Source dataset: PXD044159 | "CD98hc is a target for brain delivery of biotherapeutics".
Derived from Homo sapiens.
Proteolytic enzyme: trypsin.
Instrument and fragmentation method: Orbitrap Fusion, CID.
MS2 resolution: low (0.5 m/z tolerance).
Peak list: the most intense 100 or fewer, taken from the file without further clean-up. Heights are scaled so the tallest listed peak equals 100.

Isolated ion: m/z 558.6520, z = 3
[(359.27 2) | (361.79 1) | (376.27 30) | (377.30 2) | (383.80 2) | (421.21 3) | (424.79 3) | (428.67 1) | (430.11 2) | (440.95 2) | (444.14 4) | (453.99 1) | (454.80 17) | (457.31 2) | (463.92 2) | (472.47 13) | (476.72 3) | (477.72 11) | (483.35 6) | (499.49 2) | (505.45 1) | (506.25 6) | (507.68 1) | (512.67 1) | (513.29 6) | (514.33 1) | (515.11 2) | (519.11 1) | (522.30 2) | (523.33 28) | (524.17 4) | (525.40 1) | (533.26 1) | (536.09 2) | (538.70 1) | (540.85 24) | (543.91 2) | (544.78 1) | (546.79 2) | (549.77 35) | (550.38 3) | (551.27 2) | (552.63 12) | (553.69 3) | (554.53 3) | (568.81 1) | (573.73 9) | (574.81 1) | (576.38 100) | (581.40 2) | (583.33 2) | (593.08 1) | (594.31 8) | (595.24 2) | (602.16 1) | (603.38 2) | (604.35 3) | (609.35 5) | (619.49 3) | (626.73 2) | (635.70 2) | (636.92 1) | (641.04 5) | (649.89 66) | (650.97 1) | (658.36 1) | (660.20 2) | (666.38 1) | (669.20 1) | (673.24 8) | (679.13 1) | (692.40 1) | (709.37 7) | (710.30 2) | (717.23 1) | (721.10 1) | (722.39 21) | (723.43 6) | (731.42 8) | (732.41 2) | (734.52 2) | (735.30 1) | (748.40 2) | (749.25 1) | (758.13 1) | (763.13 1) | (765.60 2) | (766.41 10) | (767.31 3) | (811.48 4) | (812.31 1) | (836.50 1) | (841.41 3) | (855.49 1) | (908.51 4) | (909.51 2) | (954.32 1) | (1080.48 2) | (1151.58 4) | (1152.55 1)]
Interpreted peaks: y1 +K(tmt) = 376.27 | y2 +F = 523.33 | y3 +A = 594.31 | y4 +D = 709.37 | y5 +G = 766.41 | y5²⁺ = 383.80 | y6²⁺ +W = 476.72 | b5 = 609.35 | b6 +L = 722.39 | b7 +W = 908.51 | b7²⁺ = 454.80 | b8²⁺ +G = 483.35 | b9²⁺ +D = 540.85 | b10 +A = 1151.58 | b11²⁺ +F = 649.89 | y1-NH3 = 359.27 | y2-NH3 = 506.25 | y5-H2O = 748.40 | b10²⁺ or y3-H2O = 576.38 | precursor-H2O³⁺ = 552.63 | y1 13C = 377.30 | y2 13C = 524.17 | y3 13C = 595.24 | y4 13C = 710.30 | b6 13C = 723.43 | y5-H2O 13C = 749.25 | y5 13C = 767.31 | b7 13C = 909.51 | b10 13C = 1152.55
ID: (tmt)-PGGPALWGDAFK(tmt) (99%)
Elemental formula: C74[13C]8H122N16[15N]2O19
Protein's organism: Homo sapiens
Measured neutral mass: 1672.934 Da
Order taken from the database: P1-A5